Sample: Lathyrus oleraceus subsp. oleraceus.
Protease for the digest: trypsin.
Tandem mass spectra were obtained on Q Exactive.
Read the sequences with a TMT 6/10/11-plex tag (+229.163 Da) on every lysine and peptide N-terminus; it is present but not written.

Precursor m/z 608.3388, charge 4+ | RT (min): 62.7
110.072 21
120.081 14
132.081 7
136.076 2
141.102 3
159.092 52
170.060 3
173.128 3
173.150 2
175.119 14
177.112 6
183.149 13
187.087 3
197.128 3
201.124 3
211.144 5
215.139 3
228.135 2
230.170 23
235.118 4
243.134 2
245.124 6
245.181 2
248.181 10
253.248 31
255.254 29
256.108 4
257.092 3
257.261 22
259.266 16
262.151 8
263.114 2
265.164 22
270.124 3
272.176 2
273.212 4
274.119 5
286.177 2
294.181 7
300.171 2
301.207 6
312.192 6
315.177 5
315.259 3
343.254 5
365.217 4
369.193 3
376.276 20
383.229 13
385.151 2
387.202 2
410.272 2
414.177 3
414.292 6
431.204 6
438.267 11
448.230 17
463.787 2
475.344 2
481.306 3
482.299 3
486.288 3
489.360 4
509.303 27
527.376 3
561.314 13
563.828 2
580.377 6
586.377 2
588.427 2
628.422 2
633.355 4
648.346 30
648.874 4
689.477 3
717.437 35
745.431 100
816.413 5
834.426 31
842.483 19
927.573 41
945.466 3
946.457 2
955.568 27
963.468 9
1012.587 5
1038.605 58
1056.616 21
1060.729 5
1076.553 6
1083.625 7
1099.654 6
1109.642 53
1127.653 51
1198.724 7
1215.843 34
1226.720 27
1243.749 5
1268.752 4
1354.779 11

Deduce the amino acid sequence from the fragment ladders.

A neutral mass of 2429.326 Da follows from the precursor at m/z 608.3388 with charge 4+.

Reading the y ions from the C-terminus, with water plus a proton (19.018) as the start:
y1 175.119: +156.101 = R
y2 262.151: +87.032 = S
y3 448.230: +186.079 = W
y4 561.314: +113.084 = L/I
y5 648.346: +87.032 = S
y6 834.426: +186.080 = W
y7 963.468: +129.042 = E
y8 1076.553: +113.085 = L/I
From the last y ion to the whole peptide (MH+): 1353.78 = residues left unassigned

From the N-terminus, the b series, with one proton (1.007) as its origin:
b1 301.207: +300.200 = A with the terminal +229.16
b2 438.267: +137.060 = H
b3 509.303: +71.036 = A
b5 745.431: +236.128 = possibly H + V (order not shown)
b6 842.483: +97.052 = P
b7 955.568: +113.085 = L/I
b8 1056.616: +101.048 = T
b9 1127.653: +71.037 = A
b10 1226.720: +99.067 = V
b11 1354.779: +128.059 = Q

Sequence with mass gaps: AHA{236.128}PLTAVQLEWSLWSR. Mass does not tell L from I, so L stands for either.

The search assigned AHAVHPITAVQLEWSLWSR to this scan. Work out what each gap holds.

236.128 = VH (calculated 236.127)
The peptide's calculated mass is 2429.317 Da.

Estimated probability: 99%
Ions assigned: {"175.119": "y1", "262.151": "y2", "448.230": "y3", "561.314": "y4", "648.346": "y5", "834.426": "y6", "963.468": "y7", "1076.553": "y8", "301.207": "b1", "438.267": "b2", "509.303": "b3", "745.431": "b5", "842.483": "b6", "955.568": "b7", "1056.616": "b8", "1127.653": "b9", "1226.720": "b10", "1354.779": "b11", "245.124": "y2-NH3", "431.204": "y3-NH3", "816.413": "y6-H2O", "945.466": "y7-H2O", "1038.605": "b8-H2O", "1109.642": "b9-H2O", "273.212": "a1", "410.272": "a2", "481.306": "a3", "717.437": "a5", "927.573": "a7", "1099.654": "a9", "1198.724": "a10", "173.128": "internal SL-CO", "183.149": "internal PI-CO", "197.128": "internal IT-H2O", "201.124": "internal SL", "211.144": "internal PI", "215.139": "internal IT", "228.135": "internal VQ", "235.118": "internal HP", "243.134": "internal LE", "256.108": "internal WS-H2O", "272.176": "internal LW-CO", "274.119": "internal WS", "286.177": "internal ITA", "294.181": "internal PIT-H2O", "300.171": "internal LW", "312.192": "internal PIT", "369.193": "internal WSL-H2O", "383.229": "internal PITA", "387.202": "internal WSL", "482.299": "internal PITAV", "110.072": "Imm-H", "159.092": "Imm-W", "230.170": "tag ion"}